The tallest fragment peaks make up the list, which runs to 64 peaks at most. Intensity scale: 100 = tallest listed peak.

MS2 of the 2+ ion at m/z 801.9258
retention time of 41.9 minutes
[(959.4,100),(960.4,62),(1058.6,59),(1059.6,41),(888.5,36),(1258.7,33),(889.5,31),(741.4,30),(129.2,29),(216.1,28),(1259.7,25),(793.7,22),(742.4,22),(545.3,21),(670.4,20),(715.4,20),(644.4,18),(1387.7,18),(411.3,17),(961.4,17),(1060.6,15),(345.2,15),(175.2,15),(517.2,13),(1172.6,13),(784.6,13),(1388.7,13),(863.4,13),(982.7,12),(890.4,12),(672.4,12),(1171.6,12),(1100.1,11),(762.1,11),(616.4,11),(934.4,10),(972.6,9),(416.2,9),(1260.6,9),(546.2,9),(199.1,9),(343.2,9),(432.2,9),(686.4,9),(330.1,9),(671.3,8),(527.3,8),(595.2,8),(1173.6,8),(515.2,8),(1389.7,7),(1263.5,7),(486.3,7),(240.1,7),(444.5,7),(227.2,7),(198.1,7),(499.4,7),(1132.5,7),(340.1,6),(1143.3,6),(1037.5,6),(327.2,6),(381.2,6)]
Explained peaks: 175.2 [y1], 198.1 [b2-H2O], 199.1 [b2-NH3], 216.1 [b2], 327.2 [b3-H2O], 345.2 [b3], 411.3 [y3], 432.2 [b4], 517.2 [a5], 527.3 [b5-H2O], 545.3 [b5], 546.2 [b5 isotope], 616.4 [a6], 644.4 [b6], 670.4 [y5], 671.3 [y5 isotope], 715.4 [b7], 741.4 [y6], 888.5 [y7], 959.4 [y8], 960.4 [y8 isotope], 1058.6 [y9], 1059.6 [y9 isotope], 1171.6 [y10], 1258.7 [y11], 1259.7 [y11 isotope], 1387.7 [y12], 1388.7 [y12 isotope]
Match: SKESLVAFAMQHVR
P(correct): 0.99
Formula: C70H115N21O20S | Calculated monoisotopic mass: 1601.8348 Da | Precursor error: +1.4 ppm | Backbone bonds with an ion: 10 of 13 | Protein match: DnaJ homolog subfamily C member 10 (Dnajc10, Q9DC23) | Species: Mus musculus | Neutral mass: 1601.837 Da | Residues the ladder does not order: S1-K2, M10-Q11, H12-V13

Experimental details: Origin (species): Mus musculus. The sample: strain: C57BL/6; material: jejunum enterocytes. Proteolysis was carried out with trypsin. Fragmentation technique: HCD. The fragment scans are low resolution (about ±0.5 m/z).